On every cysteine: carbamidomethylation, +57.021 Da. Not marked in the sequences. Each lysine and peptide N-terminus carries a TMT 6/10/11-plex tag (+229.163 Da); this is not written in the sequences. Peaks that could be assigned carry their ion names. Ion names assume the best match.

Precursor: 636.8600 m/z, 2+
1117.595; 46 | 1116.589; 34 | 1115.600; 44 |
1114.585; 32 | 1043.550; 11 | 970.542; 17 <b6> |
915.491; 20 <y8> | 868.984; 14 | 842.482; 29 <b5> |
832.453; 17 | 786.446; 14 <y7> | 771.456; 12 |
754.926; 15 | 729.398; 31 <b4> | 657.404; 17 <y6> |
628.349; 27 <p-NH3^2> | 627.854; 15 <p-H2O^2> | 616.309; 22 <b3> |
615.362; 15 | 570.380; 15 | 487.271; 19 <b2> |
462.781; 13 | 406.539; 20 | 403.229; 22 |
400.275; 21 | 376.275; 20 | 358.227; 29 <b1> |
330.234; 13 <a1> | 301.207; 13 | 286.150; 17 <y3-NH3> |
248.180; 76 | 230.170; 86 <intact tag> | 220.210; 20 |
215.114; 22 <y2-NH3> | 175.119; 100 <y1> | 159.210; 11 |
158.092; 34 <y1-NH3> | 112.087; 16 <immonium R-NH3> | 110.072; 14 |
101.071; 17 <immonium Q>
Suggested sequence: QEELLQAGR 0.99
Calculated mass: 1271.7037 Da | Precursor mass error: +1.4 ppm | Matched intensity: 53% | Backbone bonds with an ion: 7 of 8 | Observed mass: 1271.705 Da | Residues the ladder does not order: A7-G8

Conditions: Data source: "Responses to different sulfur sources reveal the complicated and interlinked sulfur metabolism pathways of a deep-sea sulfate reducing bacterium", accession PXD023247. The sample was taken from Oceanidesulfovibrio marinus. Sample conditions: run type: fraction series; strain: CS1; material: cells. Protein cleavage by trypsin. Instrument = Q Exactive Plus; fragmentation = HCD.